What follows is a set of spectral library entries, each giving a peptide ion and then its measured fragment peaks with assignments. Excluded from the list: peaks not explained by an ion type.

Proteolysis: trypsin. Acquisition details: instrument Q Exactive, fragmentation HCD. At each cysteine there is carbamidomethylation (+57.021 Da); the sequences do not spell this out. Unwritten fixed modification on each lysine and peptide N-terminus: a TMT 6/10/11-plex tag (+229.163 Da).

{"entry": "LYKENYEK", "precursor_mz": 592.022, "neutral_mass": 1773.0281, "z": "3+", "peaks": {"136.077": [12, "immonium Y"], "230.172": [100, "cleaved tag"], "315.263": [8, "a1"], "343.258": [10, "b1"], "376.279": [24, "y1"], "505.324": [9, "y2"], "668.387": [6, "y3"], "716.401": [10, "y7²⁺"]}}
Est. probability: 95%

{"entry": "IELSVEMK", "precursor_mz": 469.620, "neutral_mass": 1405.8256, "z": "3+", "peaks": {"102.056": [18, "immonium E"], "104.054": [10, "immonium M"], "230.172": [74, "cleaved tag"], "315.263": [16, "a1"], "343.258": [21, "b1"], "376.280": [100, "y1"], "472.301": [70, "b2"], "507.321": [78, "y2"], "557.390": [10, "a3"], "585.386": [38, "b3"], "618.353": [15, "y3-H2O"], "636.365": [32, "y3"], "644.421": [12, "a4"], "654.409": [40, "b4-H2O"], "672.420": [53, "b4"]}}
Est. probability: 99%

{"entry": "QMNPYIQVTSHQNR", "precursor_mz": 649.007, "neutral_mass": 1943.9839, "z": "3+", "peaks": {"101.072": [9, "immonium Q"], "104.054": [6, "immonium M"], "110.073": [19, "immonium H"], "136.077": [7, "immonium Y"], "175.121": [13, "y1"], "225.101": [4, "int SH"], "230.173": [26, "cleaved tag"], "358.233": [19, "b1"], "489.275": [21, "b2"], "537.260": [4, "y4-NH3"], "554.283": [7, "y4"], "575.323": [6, "a3"], "603.318": [100, "b3"], "641.318": [9, "y5"], "700.370": [7, "b4"], "742.366": [22, "y6"], "835.442": [10, "a5"], "841.436": [15, "y7"], "863.436": [19, "b5"], "952.471": [7, "y8-NH3"], "969.496": [18, "y8"], "976.519": [6, "b6"], "1082.580": [11, "y9"]}}
Est. probability: 99%

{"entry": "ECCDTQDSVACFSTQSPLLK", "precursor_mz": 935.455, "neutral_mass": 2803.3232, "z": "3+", "peaks": {"120.082": [27, "immonium F"], "133.045": [17, "immonium C(cam)"], "211.146": [8, "int PL"], "230.173": [52, "cleaved tag"], "232.077": [11, "int AC"], "359.216": [11, "b1"], "376.280": [60, "y1"], "489.365": [44, "y2"], "519.248": [13, "b2"], "602.450": [17, "y3"], "679.281": [10, "b3"], "699.504": [100, "y4"], "786.536": [36, "y5"], "794.307": [38, "b4"], "877.346": [8, "b5-H2O"], "895.355": [20, "b5"], "897.572": [8, "y6-NH3"], "1015.641": [11, "y7"], "1023.412": [16, "b6"], "1102.673": [14, "y8"], "1138.442": [37, "b7"], "1207.466": [28, "b8-H2O"], "1225.477": [26, "b8"], "1395.577": [9, "b10"]}}
Est. probability: 99%

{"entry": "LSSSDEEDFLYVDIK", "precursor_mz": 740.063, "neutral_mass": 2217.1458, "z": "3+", "peaks": {"102.056": [19, "immonium E"], "120.082": [93, "immonium F"], "136.077": [48, "immonium Y"], "227.068": [7, "int DE-H2O"], "230.172": [29, "cleaved tag"], "245.079": [12, "int DE"], "343.258": [12, "b1"], "376.279": [58, "y1"], "378.169": [5, "int YVD"], "430.291": [11, "b2"], "489.365": [46, "y2"], "517.324": [7, "b3"], "604.394": [52, "y3"], "703.461": [28, "y4"], "719.385": [34, "b5"], "820.431": [5, "a6"], "848.429": [32, "b6"], "866.529": [21, "y5"], "977.474": [7, "b7"], "979.610": [4, "y6"], "1074.488": [5, "b8-H2O"], "1092.500": [100, "b8"], "1239.569": [26, "b9"]}}
Est. probability: 99%